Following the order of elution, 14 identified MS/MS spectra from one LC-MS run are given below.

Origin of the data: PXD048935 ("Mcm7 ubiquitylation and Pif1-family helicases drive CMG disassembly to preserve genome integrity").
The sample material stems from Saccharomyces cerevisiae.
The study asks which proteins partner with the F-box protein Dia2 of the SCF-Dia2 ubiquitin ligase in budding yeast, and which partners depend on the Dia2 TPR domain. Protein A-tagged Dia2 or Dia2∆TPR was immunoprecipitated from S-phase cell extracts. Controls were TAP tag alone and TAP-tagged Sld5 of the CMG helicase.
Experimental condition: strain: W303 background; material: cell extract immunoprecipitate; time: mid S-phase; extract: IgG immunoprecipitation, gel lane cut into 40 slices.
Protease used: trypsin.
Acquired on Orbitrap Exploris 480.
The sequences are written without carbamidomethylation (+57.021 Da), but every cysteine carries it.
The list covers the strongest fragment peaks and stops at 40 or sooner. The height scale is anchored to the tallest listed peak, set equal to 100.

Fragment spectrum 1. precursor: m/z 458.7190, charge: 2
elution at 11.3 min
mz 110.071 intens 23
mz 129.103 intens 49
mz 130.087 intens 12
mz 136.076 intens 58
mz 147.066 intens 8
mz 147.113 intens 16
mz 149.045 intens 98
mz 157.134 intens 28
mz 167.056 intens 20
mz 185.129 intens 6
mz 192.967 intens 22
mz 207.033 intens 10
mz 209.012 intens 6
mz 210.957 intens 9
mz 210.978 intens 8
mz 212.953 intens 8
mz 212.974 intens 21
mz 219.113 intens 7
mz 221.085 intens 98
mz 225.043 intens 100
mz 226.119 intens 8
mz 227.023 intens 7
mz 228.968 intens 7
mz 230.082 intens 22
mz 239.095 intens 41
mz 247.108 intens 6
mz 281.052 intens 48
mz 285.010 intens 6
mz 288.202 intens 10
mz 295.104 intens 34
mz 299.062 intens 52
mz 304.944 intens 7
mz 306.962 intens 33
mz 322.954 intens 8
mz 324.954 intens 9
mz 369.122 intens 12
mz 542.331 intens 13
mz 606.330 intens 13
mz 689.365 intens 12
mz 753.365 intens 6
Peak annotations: 129.103 -> y1-H2O | 130.087 -> y1-NH3 | 136.076 -> imm Y | 147.113 -> y1 | 247.108 -> b2-CH4SO | 542.331 -> y5-CH4SO | 606.330 -> y5 | 689.365 -> y6-CH4SO | 753.365 -> y6
Proposed peptide: YM[Oxidation]AM[Oxidation]LQK
Match confidence: probable
Chemical formula: C39H65N9O12S2 | Explained intensity: 19% | Protein's organism: Saccharomyces cerevisiae

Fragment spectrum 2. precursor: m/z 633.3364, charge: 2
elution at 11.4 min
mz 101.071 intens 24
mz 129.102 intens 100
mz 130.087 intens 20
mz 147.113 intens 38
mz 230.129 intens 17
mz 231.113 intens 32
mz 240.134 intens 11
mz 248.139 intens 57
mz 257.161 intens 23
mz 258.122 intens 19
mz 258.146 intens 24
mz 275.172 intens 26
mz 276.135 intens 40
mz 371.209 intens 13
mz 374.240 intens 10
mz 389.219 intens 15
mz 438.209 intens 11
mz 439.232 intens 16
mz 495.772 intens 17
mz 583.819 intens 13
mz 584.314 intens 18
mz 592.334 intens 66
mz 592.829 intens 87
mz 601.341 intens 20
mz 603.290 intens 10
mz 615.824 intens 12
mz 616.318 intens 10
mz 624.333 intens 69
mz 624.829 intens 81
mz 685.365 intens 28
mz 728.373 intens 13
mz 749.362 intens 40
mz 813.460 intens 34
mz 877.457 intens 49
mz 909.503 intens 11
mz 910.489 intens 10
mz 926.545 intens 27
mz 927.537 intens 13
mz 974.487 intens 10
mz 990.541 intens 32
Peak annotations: 101.071 -> a1 | 129.102 -> y1-H2O | 130.087 -> y1-NH3 | 147.113 -> y1 | 248.139 -> a2 | 257.161 -> y2-H2O | 258.122 -> b2-H2O | 258.146 -> y2-NH3 | 275.172 -> y2 | 276.135 -> b2 | 371.209 -> b3-H2O | 374.240 -> y3 | 389.219 -> b3 | 438.209 -> b7-NH3 2+ | 439.232 -> y7 2+ | 495.772 -> y8 2+ | 601.341 -> parent-CH4SO 2+ | 624.333 -> parent-H2O 2+ | 624.829 -> parent-NH3 2+ | 685.365 -> y6-CH4SO | 728.373 -> b6-NH3 | 749.362 -> y6 | 813.460 -> y7-CH4SO | 877.457 -> y7 | 926.545 -> y8-CH4SO | 990.541 -> y8
Proposed peptide: QFIKNNM[Oxidation]VQK
Match confidence: secure
Chemical formula: C55H92N16O16S | Explained intensity: 73% | Protein's organism: Saccharomyces cerevisiae

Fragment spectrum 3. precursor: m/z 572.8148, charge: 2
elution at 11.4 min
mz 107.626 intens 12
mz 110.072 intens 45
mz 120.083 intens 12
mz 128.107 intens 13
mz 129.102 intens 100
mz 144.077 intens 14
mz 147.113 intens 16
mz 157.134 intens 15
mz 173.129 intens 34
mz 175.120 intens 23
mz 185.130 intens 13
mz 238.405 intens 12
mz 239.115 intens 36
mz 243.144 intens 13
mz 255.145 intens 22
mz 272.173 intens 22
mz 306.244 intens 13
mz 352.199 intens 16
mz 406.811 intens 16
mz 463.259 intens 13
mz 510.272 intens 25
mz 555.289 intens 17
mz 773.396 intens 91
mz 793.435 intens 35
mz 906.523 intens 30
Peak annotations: 110.072 -> imm H | 175.120 -> y1 | 239.115 -> b2 | 255.145 -> y2-NH3 | 272.173 -> y2 | 352.199 -> b3 | 793.435 -> y7 | 906.523 -> y8
Proposed peptide: THLSHSPLPR
Match confidence: probable
Chemical formula: C50H81N17O14 | Explained intensity: 35% | Protein's organism: Saccharomyces cerevisiae

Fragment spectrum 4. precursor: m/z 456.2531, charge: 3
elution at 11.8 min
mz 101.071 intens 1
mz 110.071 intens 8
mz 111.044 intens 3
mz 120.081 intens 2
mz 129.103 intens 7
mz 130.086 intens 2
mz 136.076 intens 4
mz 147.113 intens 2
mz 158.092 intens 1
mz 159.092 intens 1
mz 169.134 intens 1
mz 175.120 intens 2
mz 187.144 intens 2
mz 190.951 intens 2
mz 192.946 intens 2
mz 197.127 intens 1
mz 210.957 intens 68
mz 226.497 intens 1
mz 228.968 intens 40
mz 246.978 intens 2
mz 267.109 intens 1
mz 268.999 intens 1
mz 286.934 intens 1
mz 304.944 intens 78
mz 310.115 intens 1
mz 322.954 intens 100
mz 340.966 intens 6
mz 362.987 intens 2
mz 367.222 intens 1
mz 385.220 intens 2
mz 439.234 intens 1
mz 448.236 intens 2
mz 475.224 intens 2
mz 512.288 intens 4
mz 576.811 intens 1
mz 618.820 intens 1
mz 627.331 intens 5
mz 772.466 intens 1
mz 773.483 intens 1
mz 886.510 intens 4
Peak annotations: 110.071 -> imm H | 129.103 -> y1-H2O | 130.086 -> y1-NH3 | 147.113 -> y1 | 187.144 -> a2 | 197.127 -> b2-H2O | 512.288 -> y8 2+ | 576.811 -> y9 2+ | 618.820 -> y10-NH3 2+ | 627.331 -> y10 2+ | 772.466 -> y6 | 886.510 -> y7
Proposed peptide: LTEHNLNRLEK
Match confidence: probable
Chemical formula: C58H99N19O19 | Explained intensity: 11% | Protein's organism: Saccharomyces cerevisiae

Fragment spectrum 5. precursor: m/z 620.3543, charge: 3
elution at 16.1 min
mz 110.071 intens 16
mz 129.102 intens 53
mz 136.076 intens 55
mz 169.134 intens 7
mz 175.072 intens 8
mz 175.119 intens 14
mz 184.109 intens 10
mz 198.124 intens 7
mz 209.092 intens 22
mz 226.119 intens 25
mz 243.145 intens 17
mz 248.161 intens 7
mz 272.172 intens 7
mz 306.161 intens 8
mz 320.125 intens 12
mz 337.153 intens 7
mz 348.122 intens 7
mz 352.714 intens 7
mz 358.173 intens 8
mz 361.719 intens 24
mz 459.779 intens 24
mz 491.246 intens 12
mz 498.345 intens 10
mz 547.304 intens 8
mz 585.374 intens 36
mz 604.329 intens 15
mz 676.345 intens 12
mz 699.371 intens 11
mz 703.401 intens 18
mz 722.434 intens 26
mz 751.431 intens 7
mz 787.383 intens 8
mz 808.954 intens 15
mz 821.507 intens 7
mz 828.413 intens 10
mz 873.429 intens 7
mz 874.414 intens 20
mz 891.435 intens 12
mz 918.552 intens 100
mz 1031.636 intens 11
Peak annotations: 110.071 -> imm H | 175.119 -> y1 | 226.119 -> b2-NH3 | 243.145 -> b2 | 272.172 -> y2 | 352.714 -> y6-H2O 2+ | 358.173 -> b3 | 361.719 -> y6 2+ | 459.779 -> y8 2+ | 498.345 -> y4 | 585.374 -> y5 | 722.434 -> y6 | 808.954 -> y14 2+ | 821.507 -> y7 | 828.413 -> b7 | 918.552 -> y8 | 1031.636 -> y9
Proposed peptide: NKDVENKIPVHSIIPR
Match confidence: secure
Chemical formula: C82H139N25O24 | Explained intensity: 52% | Protein's organism: Saccharomyces cerevisiae

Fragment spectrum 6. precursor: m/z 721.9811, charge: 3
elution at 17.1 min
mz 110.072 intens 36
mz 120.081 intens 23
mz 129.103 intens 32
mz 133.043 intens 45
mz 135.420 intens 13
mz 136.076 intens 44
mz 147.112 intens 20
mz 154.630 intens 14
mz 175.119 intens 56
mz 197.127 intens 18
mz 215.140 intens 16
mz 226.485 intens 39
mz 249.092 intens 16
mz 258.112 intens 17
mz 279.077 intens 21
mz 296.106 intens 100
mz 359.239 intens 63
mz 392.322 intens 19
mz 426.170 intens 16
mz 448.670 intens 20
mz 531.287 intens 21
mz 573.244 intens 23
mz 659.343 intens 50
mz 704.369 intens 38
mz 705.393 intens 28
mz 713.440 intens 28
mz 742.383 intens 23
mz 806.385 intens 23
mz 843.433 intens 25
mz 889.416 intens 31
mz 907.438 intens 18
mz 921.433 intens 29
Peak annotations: 110.072 -> imm H | 120.081 -> imm F | 133.043 -> a1 | 136.076 -> imm Y | 175.119 -> y1 | 249.092 -> int M[Oxidation]T | 296.106 -> a2 | 359.239 -> y3 | 426.170 -> int SNSH | 448.670 -> b7 2+ | 531.287 -> y5 | 659.343 -> y6 | 742.383 -> y7-CH4SO | 806.385 -> y7 | 843.433 -> y8-CH4SO | 889.416 -> y8-H2O | 907.438 -> y8
Proposed peptide: CYSNSHFLM[Oxidation]TTM[Oxidation]QGDALR
Match confidence: probable
Chemical formula: C89H138N26O31S3 | Explained intensity: 63% | Protein's organism: Saccharomyces cerevisiae

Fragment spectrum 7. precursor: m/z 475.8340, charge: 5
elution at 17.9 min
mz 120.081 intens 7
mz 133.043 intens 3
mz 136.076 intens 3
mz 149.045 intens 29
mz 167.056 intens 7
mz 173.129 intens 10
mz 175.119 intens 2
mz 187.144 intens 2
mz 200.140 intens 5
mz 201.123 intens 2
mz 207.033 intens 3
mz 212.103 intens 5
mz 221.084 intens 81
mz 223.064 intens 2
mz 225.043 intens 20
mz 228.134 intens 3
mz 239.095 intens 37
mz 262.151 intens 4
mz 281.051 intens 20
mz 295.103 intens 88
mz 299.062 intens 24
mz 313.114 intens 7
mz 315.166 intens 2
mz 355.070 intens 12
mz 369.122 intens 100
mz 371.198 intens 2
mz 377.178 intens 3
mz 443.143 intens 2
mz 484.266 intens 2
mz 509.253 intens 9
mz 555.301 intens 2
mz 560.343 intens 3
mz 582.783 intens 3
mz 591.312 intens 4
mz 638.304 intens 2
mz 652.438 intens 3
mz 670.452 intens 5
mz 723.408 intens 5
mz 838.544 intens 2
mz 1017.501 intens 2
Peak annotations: 120.081 -> imm F | 133.043 -> imm C(cam) | 173.129 -> a2 | 175.119 -> y1 | 201.123 -> b2 | 315.166 -> b3 | 484.266 -> y4 | 509.253 -> y9 2+ | 555.301 -> y5 | 582.783 -> y10 2+ | 638.304 -> y11-NH3 2+ | 1017.501 -> y9
Proposed peptide: SLNIGNCPNIQFPNNHAHTAR
Match confidence: probable
Chemical formula: C100H155N35O31S | Explained intensity: 9% | Protein's organism: Saccharomyces cerevisiae

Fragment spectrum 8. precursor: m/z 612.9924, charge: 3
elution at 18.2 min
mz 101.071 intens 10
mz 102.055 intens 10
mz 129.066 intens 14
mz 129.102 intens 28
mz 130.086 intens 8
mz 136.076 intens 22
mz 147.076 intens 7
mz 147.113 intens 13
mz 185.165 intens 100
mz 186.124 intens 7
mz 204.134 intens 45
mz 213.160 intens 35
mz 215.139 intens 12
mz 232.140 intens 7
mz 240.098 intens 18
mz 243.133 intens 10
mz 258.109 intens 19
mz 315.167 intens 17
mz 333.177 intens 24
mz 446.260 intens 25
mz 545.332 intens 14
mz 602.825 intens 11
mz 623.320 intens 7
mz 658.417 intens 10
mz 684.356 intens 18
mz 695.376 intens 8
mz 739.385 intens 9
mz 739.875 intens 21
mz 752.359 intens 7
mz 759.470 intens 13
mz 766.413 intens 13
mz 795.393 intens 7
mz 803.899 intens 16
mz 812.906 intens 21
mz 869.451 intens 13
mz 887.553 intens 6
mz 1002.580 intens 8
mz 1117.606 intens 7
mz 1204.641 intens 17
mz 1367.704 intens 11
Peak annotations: 101.071 -> imm Q | 102.055 -> imm E | 129.102 -> y1-H2O | 130.086 -> y1-NH3 | 136.076 -> imm Y | 147.113 -> y1 | 185.165 -> a2 | 186.124 -> y2-H2O | 204.134 -> y2 | 213.160 -> b2 | 215.139 -> int TL | 240.098 -> int EQ-H2O | 243.133 -> int LE | 258.109 -> int EQ | 315.167 -> y3-H2O | 333.177 -> y3 | 446.260 -> y4 | 545.332 -> y5 | 602.825 -> y11 2+ | 658.417 -> y6 | 684.356 -> y12 2+ | 739.385 -> y13-H2O 2+ | 739.875 -> y13-NH3 2+ | 803.899 -> y14-H2O 2+ | 812.906 -> y14 2+ | 869.451 -> y15 2+ | 887.553 -> y8 | 1002.580 -> y9 | 1117.606 -> y10 | 1204.641 -> y11 | 1367.704 -> y12
Proposed peptide: VLEQYSDDKTLVIEGK
Match confidence: secure
Chemical formula: C81H133N19O29 | Explained intensity: 88% | Protein's organism: Saccharomyces cerevisiae

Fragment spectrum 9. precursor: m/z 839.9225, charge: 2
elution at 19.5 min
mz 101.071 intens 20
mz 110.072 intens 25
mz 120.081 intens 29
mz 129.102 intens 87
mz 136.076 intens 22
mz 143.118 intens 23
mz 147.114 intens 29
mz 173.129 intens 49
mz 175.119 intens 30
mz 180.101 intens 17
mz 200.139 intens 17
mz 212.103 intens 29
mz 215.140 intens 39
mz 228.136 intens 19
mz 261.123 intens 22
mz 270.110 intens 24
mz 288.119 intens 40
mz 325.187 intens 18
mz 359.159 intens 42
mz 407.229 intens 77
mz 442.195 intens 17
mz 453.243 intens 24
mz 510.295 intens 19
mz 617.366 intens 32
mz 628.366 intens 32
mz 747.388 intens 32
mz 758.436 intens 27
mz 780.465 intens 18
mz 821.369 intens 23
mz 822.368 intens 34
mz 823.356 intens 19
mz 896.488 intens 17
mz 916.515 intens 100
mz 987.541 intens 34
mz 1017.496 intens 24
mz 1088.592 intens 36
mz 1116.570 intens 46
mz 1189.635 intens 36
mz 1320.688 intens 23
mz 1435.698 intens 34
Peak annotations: 129.102 -> y1-H2O | 136.076 -> imm Y | 147.114 -> y1 | 270.110 -> b3-H2O | 288.119 -> b3 | 359.159 -> b4 | 407.229 -> y3 | 510.295 -> int PTTPI | 617.366 -> y5 | 916.515 -> y8 | 987.541 -> y9 | 1088.592 -> y10 | 1189.635 -> y11 | 1320.688 -> y12
Proposed peptide: ATDAMTTAPTTPIPYK
Match confidence: secure
Chemical formula: C74H119N17O25S | Explained intensity: 47% | Protein's organism: Saccharomyces cerevisiae

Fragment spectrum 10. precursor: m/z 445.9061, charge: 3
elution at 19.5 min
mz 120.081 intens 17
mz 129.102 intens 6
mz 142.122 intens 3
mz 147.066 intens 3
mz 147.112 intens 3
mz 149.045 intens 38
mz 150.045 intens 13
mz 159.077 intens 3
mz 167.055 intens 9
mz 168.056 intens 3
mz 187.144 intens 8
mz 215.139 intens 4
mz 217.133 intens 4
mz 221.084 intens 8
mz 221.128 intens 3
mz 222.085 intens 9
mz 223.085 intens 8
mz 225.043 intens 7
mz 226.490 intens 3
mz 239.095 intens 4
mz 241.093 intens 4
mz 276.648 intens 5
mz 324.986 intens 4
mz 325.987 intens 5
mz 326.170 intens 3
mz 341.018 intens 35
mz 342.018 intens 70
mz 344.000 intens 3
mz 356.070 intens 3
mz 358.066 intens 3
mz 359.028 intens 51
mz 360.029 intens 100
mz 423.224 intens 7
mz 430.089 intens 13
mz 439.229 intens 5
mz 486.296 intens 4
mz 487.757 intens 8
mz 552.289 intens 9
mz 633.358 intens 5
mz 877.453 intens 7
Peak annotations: 120.081 -> imm F | 129.102 -> y1-H2O | 147.112 -> y1 | 187.144 -> a2 | 215.139 -> b2 | 276.648 -> y5 2+ | 439.229 -> y8 2+ | 487.757 -> y9 2+ | 552.289 -> y5 | 877.453 -> y8
Proposed peptide: LTFPPLDPHGNK
Match confidence: probable
Chemical formula: C62H94N16O17 | Explained intensity: 14% | Protein's organism: Saccharomyces cerevisiae

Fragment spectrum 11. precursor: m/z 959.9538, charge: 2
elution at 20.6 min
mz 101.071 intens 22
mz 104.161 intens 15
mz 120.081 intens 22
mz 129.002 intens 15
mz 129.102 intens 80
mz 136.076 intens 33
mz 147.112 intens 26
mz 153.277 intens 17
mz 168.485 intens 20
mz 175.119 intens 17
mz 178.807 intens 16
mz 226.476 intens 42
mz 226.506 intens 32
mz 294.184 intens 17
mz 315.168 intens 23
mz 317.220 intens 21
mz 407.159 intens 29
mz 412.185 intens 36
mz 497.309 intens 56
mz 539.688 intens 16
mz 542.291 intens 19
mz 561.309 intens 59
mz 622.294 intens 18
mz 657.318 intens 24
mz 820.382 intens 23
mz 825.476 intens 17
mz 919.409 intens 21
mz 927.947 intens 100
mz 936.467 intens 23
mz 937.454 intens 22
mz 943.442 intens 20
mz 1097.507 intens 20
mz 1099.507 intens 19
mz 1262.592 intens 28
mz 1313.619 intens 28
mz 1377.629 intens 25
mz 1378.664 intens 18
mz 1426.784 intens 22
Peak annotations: 120.081 -> imm F | 129.102 -> y1-H2O | 136.076 -> imm Y | 147.112 -> y1 | 315.168 -> b3 | 317.220 -> y3 | 412.185 -> b4-NH3 | 497.309 -> y5-CH4SO | 542.291 -> b5 | 561.309 -> y5 | 657.318 -> b6 | 820.382 -> b7 | 936.467 -> y8 | 1097.507 -> b9 | 1099.507 -> y9 | 1262.592 -> y10 | 1313.619 -> y11-CH4SO | 1377.629 -> y11
Proposed peptide: KDANLDYYNFNPM[Oxidation]GIK
Match confidence: secure
Chemical formula: C86H127N21O27S | Explained intensity: 53% | Protein's organism: Saccharomyces cerevisiae

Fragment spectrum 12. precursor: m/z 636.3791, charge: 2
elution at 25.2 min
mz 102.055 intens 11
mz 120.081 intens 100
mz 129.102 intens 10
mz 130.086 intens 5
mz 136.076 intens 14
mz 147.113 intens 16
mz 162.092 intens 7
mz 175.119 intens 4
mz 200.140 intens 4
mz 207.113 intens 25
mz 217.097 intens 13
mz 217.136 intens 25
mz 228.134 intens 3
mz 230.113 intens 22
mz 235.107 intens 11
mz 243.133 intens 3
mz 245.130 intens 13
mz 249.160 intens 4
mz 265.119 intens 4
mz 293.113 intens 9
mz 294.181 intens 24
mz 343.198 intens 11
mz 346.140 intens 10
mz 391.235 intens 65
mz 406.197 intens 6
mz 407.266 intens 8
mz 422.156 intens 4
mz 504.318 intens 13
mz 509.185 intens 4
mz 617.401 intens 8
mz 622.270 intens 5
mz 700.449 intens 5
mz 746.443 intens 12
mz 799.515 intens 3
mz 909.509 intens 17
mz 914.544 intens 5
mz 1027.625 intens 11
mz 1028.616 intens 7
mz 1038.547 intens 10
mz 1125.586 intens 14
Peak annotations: 175.119 -> y1 | 217.136 -> a2 | 245.130 -> b2 | 700.449 -> y6 | 799.515 -> y7 | 914.544 -> y8 | 1027.625 -> y9
Proposed peptide: MILDVNAVLKR
Match confidence: probable
Chemical formula: C56H102N16O15S | Explained intensity: 12% | Protein's organism: Saccharomyces cerevisiae

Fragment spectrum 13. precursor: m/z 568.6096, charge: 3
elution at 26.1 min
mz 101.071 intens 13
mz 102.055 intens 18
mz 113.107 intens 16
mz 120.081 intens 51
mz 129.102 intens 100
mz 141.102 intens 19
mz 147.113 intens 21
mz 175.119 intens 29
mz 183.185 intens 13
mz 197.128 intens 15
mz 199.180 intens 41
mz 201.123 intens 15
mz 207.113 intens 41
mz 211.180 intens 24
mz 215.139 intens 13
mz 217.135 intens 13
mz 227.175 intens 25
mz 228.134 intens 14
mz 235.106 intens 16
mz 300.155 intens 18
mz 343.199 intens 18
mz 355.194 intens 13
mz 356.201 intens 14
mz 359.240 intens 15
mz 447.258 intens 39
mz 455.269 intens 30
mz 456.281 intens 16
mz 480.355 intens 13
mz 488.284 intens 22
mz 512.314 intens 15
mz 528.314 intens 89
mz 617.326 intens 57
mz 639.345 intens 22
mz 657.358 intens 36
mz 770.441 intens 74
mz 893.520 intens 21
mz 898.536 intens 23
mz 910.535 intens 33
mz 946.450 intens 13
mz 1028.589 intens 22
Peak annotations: 102.055 -> imm E | 175.119 -> y1 | 300.155 -> b3 | 359.240 -> y3 | 488.284 -> y4 | 617.326 -> y5 | 946.450 -> y8
Proposed peptide: LADMVDIDDVEEALR
Match confidence: probable
Chemical formula: C71H118N18O28S | Explained intensity: 16% | Protein's organism: Saccharomyces cerevisiae

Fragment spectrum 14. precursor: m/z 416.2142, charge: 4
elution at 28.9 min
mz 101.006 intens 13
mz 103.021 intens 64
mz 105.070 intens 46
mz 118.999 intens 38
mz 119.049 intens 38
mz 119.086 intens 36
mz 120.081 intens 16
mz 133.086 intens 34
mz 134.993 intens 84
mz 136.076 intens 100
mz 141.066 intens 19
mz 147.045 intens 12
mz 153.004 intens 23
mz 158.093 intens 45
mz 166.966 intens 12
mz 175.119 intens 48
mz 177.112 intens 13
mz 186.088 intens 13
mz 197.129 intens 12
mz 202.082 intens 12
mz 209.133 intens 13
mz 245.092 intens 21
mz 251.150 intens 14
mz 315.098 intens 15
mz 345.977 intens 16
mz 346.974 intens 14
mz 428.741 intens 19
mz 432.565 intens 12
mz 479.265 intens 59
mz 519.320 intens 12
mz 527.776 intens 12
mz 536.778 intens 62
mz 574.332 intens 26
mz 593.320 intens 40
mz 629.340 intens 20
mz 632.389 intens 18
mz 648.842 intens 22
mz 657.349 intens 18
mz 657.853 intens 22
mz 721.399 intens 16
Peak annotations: 136.076 -> imm Y | 158.093 -> a2 | 175.119 -> y1 | 186.088 -> b2 | 209.133 -> y3 2+ | 428.741 -> y7 2+ | 479.265 -> y8 2+ | 527.776 -> y9-H2O 2+ | 536.778 -> y9 2+ | 593.320 -> y10 2+ | 629.340 -> y5 | 648.842 -> y11-NH3 2+ | 657.349 -> y11 2+ | 657.853 -> y11 2+ isotope
Proposed peptide: NAYQLDTARPDNKR
Match confidence: secure
Chemical formula: C69H112N24O24 | Explained intensity: 44% | Protein's organism: Saccharomyces cerevisiae